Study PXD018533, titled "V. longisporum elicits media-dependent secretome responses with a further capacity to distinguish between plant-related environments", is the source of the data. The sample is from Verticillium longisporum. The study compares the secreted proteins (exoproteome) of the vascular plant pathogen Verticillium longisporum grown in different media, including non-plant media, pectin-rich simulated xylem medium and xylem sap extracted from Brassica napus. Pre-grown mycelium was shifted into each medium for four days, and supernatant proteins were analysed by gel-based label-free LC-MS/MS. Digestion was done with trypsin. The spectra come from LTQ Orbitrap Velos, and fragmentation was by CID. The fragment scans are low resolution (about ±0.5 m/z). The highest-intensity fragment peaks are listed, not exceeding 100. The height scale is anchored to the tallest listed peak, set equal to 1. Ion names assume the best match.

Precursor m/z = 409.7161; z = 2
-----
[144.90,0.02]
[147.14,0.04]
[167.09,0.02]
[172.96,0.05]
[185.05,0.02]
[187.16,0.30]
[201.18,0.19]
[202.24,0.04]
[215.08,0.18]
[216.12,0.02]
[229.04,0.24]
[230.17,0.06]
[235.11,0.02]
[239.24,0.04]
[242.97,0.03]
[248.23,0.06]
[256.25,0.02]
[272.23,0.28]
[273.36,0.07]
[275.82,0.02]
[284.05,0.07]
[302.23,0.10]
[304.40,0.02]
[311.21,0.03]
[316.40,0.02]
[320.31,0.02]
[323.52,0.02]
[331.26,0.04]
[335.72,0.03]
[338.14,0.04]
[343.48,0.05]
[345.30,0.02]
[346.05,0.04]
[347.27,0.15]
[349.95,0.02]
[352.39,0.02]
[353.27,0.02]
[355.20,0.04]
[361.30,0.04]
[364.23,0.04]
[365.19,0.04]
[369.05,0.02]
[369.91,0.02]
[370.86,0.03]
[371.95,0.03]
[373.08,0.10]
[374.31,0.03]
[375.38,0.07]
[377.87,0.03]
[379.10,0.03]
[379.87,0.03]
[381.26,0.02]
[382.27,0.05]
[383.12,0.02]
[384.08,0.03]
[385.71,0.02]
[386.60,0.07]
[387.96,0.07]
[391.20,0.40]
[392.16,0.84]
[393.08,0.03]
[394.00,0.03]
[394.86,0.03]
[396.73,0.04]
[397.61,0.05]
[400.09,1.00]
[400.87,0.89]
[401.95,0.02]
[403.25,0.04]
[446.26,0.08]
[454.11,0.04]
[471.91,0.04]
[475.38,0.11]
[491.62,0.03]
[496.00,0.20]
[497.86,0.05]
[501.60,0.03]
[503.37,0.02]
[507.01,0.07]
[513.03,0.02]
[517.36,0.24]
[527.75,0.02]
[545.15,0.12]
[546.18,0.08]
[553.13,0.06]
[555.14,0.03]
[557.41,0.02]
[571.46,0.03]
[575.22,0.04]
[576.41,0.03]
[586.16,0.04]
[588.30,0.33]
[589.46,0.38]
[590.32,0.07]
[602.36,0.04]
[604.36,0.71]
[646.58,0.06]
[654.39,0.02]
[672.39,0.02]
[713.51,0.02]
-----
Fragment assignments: 147.14 y1, 248.23 y2, 347.27 y3, 446.26 y4, 517.36 y5, 302.23 b3, 373.08 b4, 672.39 b7
Possible sequences:
1. DGEAVVTK	0.99
Modifications: none; Chemical formula: C34H59N9O14; Matched intensity: 8%; Backbone bonds with an ion: 5 of 7; Protein: Secreted isochorismatase effector Isc1 like protein (BN1708_008267, A0A0G4KU63); Protein positions: 93-100